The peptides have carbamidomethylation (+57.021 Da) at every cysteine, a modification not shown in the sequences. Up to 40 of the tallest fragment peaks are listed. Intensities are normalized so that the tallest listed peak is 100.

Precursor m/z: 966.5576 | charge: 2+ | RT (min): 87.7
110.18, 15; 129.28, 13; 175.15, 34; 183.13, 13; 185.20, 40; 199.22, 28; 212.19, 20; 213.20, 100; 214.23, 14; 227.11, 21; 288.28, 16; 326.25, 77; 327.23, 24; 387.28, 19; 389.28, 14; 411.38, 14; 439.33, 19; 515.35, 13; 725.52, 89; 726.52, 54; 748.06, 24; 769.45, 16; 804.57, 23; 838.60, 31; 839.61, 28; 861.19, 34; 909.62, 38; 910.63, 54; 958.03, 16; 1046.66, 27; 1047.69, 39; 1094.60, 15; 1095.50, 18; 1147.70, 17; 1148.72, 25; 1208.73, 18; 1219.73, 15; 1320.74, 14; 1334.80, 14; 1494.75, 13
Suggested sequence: VLLICDATHALPIQVLR, probability 0.99
Elemental formula: C87H150N24O23S | Precursor error: -1.0 ppm | Backbone bonds with an ion: 12 of 16 | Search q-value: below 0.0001 | Residues whose order the peaks leave open: V1-L2, C5-A7, P12-I13
Assigned peaks: 213.20 b2; 725.52 y6; 326.25 b3; 726.52 y6 isotope; 185.20 a2; 909.62 y8; 175.15 y1; 838.60 y7; 1046.66 y9; 439.33 b4; 387.28 y3; 1147.70 y10; 288.28 y2; 110.18 H immonium; 1094.60 b10; 411.38 a4; 515.35 y4

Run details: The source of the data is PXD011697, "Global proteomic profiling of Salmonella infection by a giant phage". The sample: organism: Salmonella enterica serovar Typhimurium; material: cells; medium: M9CA medium with glucose. Proteins were subjected to digestion with trypsin. Spectra were acquired on Orbitrap Fusion Lumos. Fragment masses are of low resolution, good to about 0.5 m/z.